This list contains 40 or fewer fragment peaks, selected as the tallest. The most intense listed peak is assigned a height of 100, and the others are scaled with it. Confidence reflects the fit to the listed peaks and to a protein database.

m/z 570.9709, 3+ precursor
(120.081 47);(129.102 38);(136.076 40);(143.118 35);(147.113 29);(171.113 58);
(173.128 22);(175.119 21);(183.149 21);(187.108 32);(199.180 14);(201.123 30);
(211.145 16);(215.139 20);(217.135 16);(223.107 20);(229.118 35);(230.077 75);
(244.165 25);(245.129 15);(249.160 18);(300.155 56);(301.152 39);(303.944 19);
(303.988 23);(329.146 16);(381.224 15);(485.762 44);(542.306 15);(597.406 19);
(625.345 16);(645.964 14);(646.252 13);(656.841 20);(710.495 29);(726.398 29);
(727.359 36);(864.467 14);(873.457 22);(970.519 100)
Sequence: GGDVAVELPFTLMHPK
ID confidence: 99%
PTMs: none | Molecular formula: C78H123N19O22S | Calculated mass: 1709.8811 Da | Bond coverage: 10 of 15 | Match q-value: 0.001 | Source protein: Isoform 1B of Beta-arrestin-1 (ARRB1, P49407-2) | Position in protein: 332-347 | Species: Homo sapiens
Peak labels: 147.113 y1, 244.165 y2, 381.224 y3, 625.345 y5, 726.398 y6, 873.457 y7, 970.519 y8, 485.762 y8^2, 542.306 y9^2, 230.077 b3, 329.146 b4, 129.102 y1-18, 301.152 a4, 300.155 int. AVE, 727.359 int. PFTLMH, 120.081 imm. F

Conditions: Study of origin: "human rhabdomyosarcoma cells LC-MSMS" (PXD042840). Origin (species): Homo sapiens. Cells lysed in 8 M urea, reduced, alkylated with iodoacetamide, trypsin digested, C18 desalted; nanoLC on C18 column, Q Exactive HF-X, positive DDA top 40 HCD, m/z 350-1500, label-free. Sample conditions: run type: blank. Protein cleavage by trypsin. The peptide ions were fragmented by HCD.